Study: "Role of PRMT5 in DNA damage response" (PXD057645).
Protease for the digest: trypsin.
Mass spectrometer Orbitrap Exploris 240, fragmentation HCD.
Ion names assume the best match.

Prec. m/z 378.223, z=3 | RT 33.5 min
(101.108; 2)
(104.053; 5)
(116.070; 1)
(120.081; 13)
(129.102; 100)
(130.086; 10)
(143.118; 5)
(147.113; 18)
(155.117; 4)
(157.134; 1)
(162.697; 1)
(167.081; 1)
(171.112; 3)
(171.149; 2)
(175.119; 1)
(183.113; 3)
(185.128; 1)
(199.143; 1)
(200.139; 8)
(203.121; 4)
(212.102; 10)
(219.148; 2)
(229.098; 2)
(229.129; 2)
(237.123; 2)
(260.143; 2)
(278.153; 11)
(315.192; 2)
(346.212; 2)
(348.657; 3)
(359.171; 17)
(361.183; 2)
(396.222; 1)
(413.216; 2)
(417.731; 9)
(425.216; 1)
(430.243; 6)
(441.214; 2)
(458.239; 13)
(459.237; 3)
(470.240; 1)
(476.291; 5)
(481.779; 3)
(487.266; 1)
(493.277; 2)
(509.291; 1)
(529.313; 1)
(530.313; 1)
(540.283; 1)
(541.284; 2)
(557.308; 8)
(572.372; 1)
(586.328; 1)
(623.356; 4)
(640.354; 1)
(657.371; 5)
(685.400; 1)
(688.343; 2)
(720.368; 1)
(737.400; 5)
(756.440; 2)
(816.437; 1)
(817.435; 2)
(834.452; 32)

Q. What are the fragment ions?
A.
y1 147.11
y2 278.15
y4 476.29
y5 623.36
y6 737.40
y7 834.45
y7^2 417.73
y8^2 481.78
b2 171.11
b6 657.37
b7 756.44
y1-H2O 129.10
y1-NH3 130.09
y2-H2O 260.14
y6-NH3 720.37
y7-NH3 817.44
b5-NH3 493.28
a2 143.12
internal-FVV 346.21
internal-PNF 359.17
internal-PNFV 458.24
internal-KPNF 487.27
internal-PNFVV 557.31
internal-PNFVVM 688.34
imm(K) 101.11
imm(M) 104.05
imm(F) 120.08

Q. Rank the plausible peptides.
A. VAKPNFVVMK
Probability correct: 0.99